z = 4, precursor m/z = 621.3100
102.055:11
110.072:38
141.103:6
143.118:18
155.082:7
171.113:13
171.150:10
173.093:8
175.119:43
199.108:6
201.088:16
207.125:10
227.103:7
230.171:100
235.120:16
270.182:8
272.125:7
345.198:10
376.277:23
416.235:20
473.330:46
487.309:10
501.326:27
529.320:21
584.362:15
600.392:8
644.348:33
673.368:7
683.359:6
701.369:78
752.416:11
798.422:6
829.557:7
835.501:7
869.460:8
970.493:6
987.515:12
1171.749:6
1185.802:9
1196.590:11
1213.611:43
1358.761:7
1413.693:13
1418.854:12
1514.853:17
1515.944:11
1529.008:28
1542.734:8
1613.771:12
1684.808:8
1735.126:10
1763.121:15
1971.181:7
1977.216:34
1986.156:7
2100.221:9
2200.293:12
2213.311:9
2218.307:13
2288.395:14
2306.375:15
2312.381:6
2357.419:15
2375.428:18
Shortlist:
1. [+229.1629]-DALDGPAAEAEPEHSFDGLRR: very high, 99%
Modified residues: a TMT 6/10/11-plex tag on the N-terminus; Precursor mass error: +0.9 ppm; Matched intensity: 49%; Bond coverage: 13 of 20; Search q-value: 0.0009; Protein: Plectin (PLEC, Q15149); Observed mass: 2481.211 Da; Order not fixed by the main ion series: A10-E11, P12-E13, H14-D17, G18-R20
Interpreted peaks: 230.171 = whole tag, 701.369 = b5, 1213.611 = y10, 175.119 = y1, 110.072 = H immonium, 644.348 = b4, 501.326 = y4, 529.320 = b3, 416.235 = b2, 1413.693 = y12, 987.515 = y8, 1613.771 = y14, 1196.590 = y10-NH3, 102.055 = E immonium, 345.198 = b1, 1684.808 = y15, 869.460 = b7, 1542.734 = y13, 272.125 = int AAE, 798.422 = b6, 683.359 = b5-H2O, 970.493 = y8-NH3

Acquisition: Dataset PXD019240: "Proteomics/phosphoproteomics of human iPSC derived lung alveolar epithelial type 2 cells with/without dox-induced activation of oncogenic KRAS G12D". The sample under study is from Homo sapiens. Recorded for this sample: strain: iPSC line with NKX2-1 GFP and SFTPC tdTomato reporters; material: iPSC-derived alveolar epithelial type 2 cells; genotype: doxycycline-inducible KRAS G12D in AAVS1; extract: whole proteome; tmt mix: doxycycline vs vehicle. The peptides result from digestion with trypsin. Measured on Q Exactive HF-X. Peaks come from MaxQuant's processed lists, in which most multiply charged fragments are given as 1+.